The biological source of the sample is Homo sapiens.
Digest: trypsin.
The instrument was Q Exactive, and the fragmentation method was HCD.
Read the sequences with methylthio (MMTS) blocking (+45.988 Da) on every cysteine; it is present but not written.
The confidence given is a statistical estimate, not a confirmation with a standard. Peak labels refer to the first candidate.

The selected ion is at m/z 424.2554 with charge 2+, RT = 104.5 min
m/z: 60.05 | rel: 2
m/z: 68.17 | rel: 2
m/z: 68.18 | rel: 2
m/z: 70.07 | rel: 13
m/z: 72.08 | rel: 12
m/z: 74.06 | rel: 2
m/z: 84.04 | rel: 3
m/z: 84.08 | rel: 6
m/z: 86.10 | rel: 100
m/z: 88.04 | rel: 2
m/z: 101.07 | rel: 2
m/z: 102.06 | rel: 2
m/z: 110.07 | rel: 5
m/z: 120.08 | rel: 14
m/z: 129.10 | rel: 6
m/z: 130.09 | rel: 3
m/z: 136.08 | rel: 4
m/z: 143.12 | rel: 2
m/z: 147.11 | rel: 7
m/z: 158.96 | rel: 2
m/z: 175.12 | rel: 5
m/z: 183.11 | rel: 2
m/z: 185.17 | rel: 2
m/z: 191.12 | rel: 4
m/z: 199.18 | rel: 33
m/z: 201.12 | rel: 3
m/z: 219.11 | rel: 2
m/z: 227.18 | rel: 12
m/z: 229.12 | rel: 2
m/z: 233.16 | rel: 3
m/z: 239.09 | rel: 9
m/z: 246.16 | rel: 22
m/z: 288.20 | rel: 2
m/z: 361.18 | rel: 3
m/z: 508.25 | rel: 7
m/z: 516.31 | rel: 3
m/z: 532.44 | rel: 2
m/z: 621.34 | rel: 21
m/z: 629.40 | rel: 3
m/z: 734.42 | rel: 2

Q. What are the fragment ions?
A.
mz,ion
175.12,y1
246.16,y2
361.18,y3
508.25,y4
621.34,y5
734.42,y6
227.18,b2
199.18,a2
86.10,Imm-L/I
88.04,Imm-D
120.08,Imm-F

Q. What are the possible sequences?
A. LIIFDAR - 99%

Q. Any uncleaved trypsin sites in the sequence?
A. Missed cleavages: none.

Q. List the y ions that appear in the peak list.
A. y1, y2, y3, y4, y5 and y6.

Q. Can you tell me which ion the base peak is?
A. mz=86.10; ion=Imm-L/I; description=the immonium ion of leucine or isoleucine

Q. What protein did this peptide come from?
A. Phosphatidylinositol-3-phosphate phosphatase MTMR1 (MTMR1, Q13613), residues 337 to 343.